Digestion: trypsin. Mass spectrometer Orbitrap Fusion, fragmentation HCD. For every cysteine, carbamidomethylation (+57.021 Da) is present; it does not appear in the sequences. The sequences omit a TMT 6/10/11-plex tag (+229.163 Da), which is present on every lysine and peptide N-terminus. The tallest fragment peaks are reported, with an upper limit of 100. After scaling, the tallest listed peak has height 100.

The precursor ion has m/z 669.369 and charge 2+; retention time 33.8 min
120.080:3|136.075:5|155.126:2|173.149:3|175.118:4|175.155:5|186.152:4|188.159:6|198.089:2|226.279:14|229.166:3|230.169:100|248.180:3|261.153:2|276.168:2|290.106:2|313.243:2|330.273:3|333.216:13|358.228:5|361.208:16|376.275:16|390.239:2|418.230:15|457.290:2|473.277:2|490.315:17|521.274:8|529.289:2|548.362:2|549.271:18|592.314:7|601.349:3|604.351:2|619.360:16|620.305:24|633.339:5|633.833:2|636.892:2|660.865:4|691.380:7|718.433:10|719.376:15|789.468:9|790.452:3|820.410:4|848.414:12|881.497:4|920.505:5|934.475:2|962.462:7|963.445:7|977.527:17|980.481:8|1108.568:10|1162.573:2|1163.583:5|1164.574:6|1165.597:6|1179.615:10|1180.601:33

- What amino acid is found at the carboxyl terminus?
  Lysine, i.e. K.

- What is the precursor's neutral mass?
  In daltons, 1336.723, from (m/z − 1.00728) × 2.

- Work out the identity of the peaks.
  376.275 -> y1, 490.315 -> y2, 619.360 -> y3, 358.228 -> b1, 719.376 -> b4, 848.414 -> b5, 962.462 -> b6, 601.349 -> y3-H2O, 691.380 -> a4, 230.169 -> whole tag

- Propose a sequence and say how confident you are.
  QVMMENK (95%)

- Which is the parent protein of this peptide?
  Ubiquitin carboxyl-terminal hydrolase 47 (USP47, Q96K76), residues 619 to 625.

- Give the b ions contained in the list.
  b1, b4, b5 and b6.